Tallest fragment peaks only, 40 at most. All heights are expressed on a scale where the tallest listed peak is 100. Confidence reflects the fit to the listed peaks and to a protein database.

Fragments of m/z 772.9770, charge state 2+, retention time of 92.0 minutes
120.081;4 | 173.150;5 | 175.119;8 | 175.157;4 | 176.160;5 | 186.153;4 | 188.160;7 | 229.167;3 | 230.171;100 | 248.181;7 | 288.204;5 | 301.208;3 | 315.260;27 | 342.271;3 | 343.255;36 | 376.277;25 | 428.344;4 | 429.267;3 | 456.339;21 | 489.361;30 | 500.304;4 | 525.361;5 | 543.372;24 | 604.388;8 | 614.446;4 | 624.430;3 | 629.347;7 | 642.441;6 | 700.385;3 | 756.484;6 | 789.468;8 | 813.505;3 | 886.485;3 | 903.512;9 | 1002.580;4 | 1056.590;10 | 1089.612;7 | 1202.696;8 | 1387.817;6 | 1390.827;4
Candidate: [+229.1629]-ILSVNGQDLK[+229.1629]
Confidence: 99%
Also possible: nothing close
Formula: C63[13C]8H123N15[15N]2O20
Calculated mass: 1543.9339 Da
Precursor mass error: +3.6 ppm
Explained intensity: 81%
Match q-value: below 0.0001
Order not shown by the fragments: none
Labelled peaks:
230.171 → intact tag
315.260 → a1
343.255 → b1
376.277 → y1
428.344 → a2
456.339 → b2
489.361 → y2
525.361 → b3-H2O
543.372 → b3
604.388 → y3
614.446 → a4
624.430 → b4-H2O
642.441 → b4
756.484 → b5
789.468 → y5
813.505 → b6
886.485 → y6-NH3
903.512 → y6
1002.580 → y7
1056.590 → b8
1089.612 → y8
1202.696 → y9

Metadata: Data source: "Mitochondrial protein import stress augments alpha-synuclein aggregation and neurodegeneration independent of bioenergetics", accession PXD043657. The material is from Mus musculus. Experimental condition: material: spinal cord, Triton X-100 insoluble fraction; extract: 0.5% Triton X-100 insoluble fraction. For digestion, trypsin was used. Measured on Orbitrap Fusion Lumos.